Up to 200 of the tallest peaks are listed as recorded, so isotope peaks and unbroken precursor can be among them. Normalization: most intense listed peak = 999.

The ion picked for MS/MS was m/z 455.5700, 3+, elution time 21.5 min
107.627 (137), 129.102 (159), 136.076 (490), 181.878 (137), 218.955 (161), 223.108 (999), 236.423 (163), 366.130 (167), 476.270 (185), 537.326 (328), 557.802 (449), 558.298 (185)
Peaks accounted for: {"129.102": "y1-H2O", "136.076": "Y immonium", "223.108": "a2", "366.130": "int YSD", "476.270": "y8^2", "537.326": "y4", "557.802": "y9^2"}
Top hit: SYYSDLVHRPK
P(correct): 90%
PTMs: none
Formula: C62H93N17O18
Calculated mass: 1363.6884 Da
Precursor error: -0.2 ppm
Share of listed intensity explained: 78%
Bonds covered: 3 of 10
Taxon: Eubacterium maltosivorans
Measured neutral mass: 1363.688 Da

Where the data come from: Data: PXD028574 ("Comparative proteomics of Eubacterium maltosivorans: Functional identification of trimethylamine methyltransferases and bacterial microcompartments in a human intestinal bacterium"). Biological source: Eubacterium maltosivorans. Sample details: material: cells; medium: basal medium with 2.5 g/L peptone and 2.5 g/L yeast extract; time: late exponential phase. Digestion was done with trypsin. Acquisition details: instrument Orbitrap Exploris 480, fragmentation HCD.